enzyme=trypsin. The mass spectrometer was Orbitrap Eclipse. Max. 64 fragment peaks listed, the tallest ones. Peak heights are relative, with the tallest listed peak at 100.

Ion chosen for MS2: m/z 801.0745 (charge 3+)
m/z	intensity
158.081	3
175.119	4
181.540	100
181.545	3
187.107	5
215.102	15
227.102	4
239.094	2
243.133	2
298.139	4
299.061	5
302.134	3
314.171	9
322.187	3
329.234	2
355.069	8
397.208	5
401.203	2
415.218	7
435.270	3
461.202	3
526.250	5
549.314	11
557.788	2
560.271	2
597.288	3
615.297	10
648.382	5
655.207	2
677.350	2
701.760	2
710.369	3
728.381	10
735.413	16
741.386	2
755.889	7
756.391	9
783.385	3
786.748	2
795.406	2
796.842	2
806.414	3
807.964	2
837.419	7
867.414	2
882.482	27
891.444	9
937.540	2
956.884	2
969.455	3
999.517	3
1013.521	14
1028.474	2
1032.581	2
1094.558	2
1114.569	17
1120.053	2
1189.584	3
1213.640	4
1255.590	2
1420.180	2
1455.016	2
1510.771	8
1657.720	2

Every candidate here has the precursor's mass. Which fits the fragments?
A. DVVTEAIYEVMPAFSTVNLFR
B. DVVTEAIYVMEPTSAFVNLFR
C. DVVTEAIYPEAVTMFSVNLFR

Candidate C, DVVTEAIYPEAVTMFSVNLFR. Per candidate, the matched b and y ions number 14 for A, 14 for B and 20 for C.

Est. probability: 99%
Peak identities:
882.482 y7
1114.569 y9
735.413 y6
215.102 b2
1013.521 y8
549.314 y4
728.381 b7
615.297 b6
314.171 b3
891.444 b8
756.391 y13(2+) isotope
1510.771 y13
837.419 y14(2+)
755.889 y13(2+)
415.218 b4
526.250 b5-H2O
648.382 y5
187.107 a2
397.208 b4-H2O
298.139 internal PEA
1213.640 y10
227.102 internal PE
175.119 y1
302.134 internal TEA
322.187 y2
710.369 b7-H2O
461.202 internal YPEA
435.270 y3
597.288 b6-H2O
557.788 y9(2+)
401.203 internal VTEA